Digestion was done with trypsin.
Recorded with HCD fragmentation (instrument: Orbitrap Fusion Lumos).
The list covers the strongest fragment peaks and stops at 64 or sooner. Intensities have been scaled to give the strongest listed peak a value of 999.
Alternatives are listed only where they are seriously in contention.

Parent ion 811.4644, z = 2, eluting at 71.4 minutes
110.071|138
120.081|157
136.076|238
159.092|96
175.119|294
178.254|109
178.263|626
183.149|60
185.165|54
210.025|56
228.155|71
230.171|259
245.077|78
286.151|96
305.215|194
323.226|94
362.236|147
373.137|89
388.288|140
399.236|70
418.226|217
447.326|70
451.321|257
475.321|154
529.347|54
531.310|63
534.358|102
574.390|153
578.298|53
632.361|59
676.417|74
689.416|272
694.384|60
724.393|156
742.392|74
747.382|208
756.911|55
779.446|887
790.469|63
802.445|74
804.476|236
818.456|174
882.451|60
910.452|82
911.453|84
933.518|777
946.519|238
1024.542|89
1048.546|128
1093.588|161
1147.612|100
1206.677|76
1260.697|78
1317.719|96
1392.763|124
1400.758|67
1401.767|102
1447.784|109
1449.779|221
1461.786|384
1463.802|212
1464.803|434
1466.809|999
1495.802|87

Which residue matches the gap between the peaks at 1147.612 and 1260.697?
Between the peaks lies a gap of 113.085, matching leucine or isoleucine (L/I), for which the residue mass is 113.084.

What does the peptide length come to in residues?
11 residues long.

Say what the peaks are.
y1 175.119, y4 529.347, y5 676.417, y6 804.476, y7 933.518, y8 1048.546, y9 1147.612, y10 1260.697, b1 362.236, b2 475.321, b3 574.390, b4 689.416, b5 818.456, b6 946.519, b7 1093.588, b8 1206.677, y2-NH3 286.151, y3-NH3 399.236, a2 447.326, a5 790.469, internal N(+0.98)EQ 373.137, immonium F 120.081, tag ion 305.215

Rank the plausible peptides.
(+304.21)-GIVN(+0.98)EQFLLQR
Certainty: very strong, 99%
Could also be: none in contention

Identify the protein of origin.
Very long-chain specific acyl-CoA dehydrogenase, mitochondrial (Acadvl, P50544), residues 558 to 568.

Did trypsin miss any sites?
No missed cleavages.

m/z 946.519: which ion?
The peak at m/z 946.519 belongs to b6, i.e. the first 6 residues (GIVNEQ), charge 1+.

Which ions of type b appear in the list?
b1, b2, b3, b4, b5, b6, b7 and b8.